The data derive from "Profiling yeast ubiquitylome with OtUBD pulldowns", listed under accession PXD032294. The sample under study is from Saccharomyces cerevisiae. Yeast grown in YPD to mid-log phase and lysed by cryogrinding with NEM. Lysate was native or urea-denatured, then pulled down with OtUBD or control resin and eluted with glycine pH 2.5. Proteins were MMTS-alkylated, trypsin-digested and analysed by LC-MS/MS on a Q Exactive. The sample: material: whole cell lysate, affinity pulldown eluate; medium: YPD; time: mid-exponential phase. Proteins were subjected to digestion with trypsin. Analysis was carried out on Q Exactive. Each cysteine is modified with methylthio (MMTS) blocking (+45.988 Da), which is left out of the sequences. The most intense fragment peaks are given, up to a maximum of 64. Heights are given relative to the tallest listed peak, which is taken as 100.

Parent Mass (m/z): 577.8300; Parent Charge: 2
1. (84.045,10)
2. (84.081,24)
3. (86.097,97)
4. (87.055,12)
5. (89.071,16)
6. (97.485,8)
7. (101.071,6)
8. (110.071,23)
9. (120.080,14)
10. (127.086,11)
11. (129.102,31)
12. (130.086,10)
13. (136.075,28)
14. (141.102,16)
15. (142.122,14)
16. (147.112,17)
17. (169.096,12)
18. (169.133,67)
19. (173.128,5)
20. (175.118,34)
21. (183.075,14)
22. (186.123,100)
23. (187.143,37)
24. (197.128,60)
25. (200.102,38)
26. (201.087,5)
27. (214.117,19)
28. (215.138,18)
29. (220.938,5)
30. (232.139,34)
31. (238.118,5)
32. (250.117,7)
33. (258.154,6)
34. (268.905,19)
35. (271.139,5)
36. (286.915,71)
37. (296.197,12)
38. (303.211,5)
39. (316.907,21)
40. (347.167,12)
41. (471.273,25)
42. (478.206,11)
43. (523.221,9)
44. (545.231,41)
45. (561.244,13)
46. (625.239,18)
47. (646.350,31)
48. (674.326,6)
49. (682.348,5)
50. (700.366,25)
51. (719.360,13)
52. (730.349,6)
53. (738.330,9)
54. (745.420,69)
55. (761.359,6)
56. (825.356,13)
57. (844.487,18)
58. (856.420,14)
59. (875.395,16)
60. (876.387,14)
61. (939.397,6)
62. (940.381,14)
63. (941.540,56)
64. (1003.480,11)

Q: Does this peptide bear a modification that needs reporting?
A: The answer is no.

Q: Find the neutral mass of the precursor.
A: The neutral mass is 1153.645 Da, from (m/z − 1.00728) × 2.

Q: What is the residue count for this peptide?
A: Length: 11 residues.

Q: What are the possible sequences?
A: NVPVVANSNIK
Confidence: confident

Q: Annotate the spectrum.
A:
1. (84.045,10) none
2. (84.081,24) imm K-NH3
3. (86.097,97) imm L/I
4. (87.055,12) a1
5. (89.071,16) none
6. (97.485,8) none
7. (101.071,6) none
8. (110.071,23) none
9. (120.080,14) none
10. (127.086,11) none
11. (129.102,31) y1-H2O
12. (130.086,10) y1-NH3
13. (136.075,28) none
14. (141.102,16) none
15. (142.122,14) none
16. (147.112,17) y1
17. (169.096,12) none
18. (169.133,67) none
19. (173.128,5) none
20. (175.118,34) none
21. (183.075,14) none
22. (186.123,100) a2
23. (187.143,37) none
24. (197.128,60) none
25. (200.102,38) none
26. (201.087,5) none
27. (214.117,19) b2
28. (215.138,18) none
29. (220.938,5) none
30. (232.139,34) none
31. (238.118,5) none
32. (250.117,7) none
33. (258.154,6) none
34. (268.905,19) none
35. (271.139,5) none
36. (286.915,71) none
37. (296.197,12) internal VPV
38. (303.211,5) none
39. (316.907,21) none
40. (347.167,12) none
41. (471.273,25) y9++
42. (478.206,11) none
43. (523.221,9) none
44. (545.231,41) none
45. (561.244,13) none
46. (625.239,18) none
47. (646.350,31) y6
48. (674.326,6) none
49. (682.348,5) none
50. (700.366,25) none
51. (719.360,13) none
52. (730.349,6) none
53. (738.330,9) none
54. (745.420,69) y7
55. (761.359,6) none
56. (825.356,13) none
57. (844.487,18) y8
58. (856.420,14) none
59. (875.395,16) none
60. (876.387,14) none
61. (939.397,6) none
62. (940.381,14) none
63. (941.540,56) y9
64. (1003.480,11) none